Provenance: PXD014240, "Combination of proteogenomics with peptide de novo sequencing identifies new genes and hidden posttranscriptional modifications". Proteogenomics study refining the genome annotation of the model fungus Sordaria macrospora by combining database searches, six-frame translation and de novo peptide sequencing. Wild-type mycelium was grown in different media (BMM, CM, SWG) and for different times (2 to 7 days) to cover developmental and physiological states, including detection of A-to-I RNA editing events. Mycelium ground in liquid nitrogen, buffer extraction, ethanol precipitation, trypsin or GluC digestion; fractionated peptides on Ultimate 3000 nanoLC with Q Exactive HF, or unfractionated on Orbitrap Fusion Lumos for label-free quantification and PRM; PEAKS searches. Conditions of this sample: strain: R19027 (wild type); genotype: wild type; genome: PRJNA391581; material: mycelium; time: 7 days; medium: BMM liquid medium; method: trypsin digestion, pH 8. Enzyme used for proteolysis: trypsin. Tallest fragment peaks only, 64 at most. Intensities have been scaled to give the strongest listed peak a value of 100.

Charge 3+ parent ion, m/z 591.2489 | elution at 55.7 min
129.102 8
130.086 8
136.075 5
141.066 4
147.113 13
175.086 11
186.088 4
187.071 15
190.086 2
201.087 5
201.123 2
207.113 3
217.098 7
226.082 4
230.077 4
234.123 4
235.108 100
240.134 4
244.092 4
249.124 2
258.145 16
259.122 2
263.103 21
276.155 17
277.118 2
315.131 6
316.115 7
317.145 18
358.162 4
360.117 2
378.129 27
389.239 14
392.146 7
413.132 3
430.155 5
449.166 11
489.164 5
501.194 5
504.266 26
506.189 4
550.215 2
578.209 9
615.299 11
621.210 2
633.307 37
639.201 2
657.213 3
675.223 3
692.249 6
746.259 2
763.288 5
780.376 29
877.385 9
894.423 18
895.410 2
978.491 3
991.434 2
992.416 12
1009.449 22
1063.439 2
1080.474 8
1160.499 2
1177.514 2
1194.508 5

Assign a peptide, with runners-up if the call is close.
1. DFDAENADNFEDIEK, very high

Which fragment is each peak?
{"y1-H2O": 129.10, "y1-NH3": 130.09, "y1": 147.11, "internal-NA": 186.09, "internal-DA": 187.07, "internal-AE": 201.09, "internal-EN-H2O": 226.08, "internal-DN": 230.08, "a2": 235.11, "internal-EN": 244.09, "internal-FE-CO": 249.12, "y2-H2O": 258.15, "b2": 263.10, "y2": 276.16, "internal-FE": 277.12, "internal-AEN": 315.13, "internal-DAE": 316.12, "internal-EDI": 358.16, "b3-H2O": 360.12, "b3": 378.13, "y3": 389.24, "internal-FED": 392.15, "internal-DAEN": 430.16, "b4": 449.17, "y4": 504.27, "internal-DNFE": 506.19, "a5": 550.22, "b5": 578.21, "y5-H2O": 615.30, "y5": 633.31, "b6-NH3": 675.22, "b6": 692.25, "b7-NH3": 746.26, "b7": 763.29, "y6": 780.38, "y7-NH3": 877.39, "y7": 894.42, "y8-H2O": 991.43, "y8-NH3": 992.42, "y8": 1009.45, "y9": 1080.47}

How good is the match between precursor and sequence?
The calculated m/z equals 591.2480; accordingly, the error equals +1.6 ppm.

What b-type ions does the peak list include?
b2, b3, b4, b5, b6 and b7.